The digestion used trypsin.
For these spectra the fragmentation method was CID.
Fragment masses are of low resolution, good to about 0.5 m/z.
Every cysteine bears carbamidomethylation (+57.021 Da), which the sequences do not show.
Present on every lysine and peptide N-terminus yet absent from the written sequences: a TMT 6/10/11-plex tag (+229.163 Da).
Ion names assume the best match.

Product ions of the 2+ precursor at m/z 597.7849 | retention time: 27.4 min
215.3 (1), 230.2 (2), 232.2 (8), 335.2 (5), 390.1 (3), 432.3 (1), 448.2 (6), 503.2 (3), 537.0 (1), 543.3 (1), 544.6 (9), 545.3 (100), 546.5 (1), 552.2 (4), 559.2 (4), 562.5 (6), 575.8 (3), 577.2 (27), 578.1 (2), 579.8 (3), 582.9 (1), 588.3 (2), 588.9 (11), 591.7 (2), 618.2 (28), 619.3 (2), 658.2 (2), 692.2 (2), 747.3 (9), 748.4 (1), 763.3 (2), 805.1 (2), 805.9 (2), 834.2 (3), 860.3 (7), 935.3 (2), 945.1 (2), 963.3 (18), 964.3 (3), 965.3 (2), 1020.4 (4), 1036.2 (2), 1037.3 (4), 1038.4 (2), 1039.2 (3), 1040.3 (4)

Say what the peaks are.
mz,ion
232.2,y2
390.1,b1
448.2,y4
503.2,b2
559.2,y5-H2O
577.2,y5
578.1,y5 13C
588.9,precursor-H2O++
618.2,b3
619.3,b3 13C
747.3,b4
748.4,b4 13C
834.2,b5
963.3,b6
964.3,b6 13C
1020.4,b7

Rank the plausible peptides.
CIDESEGR - confident, 99%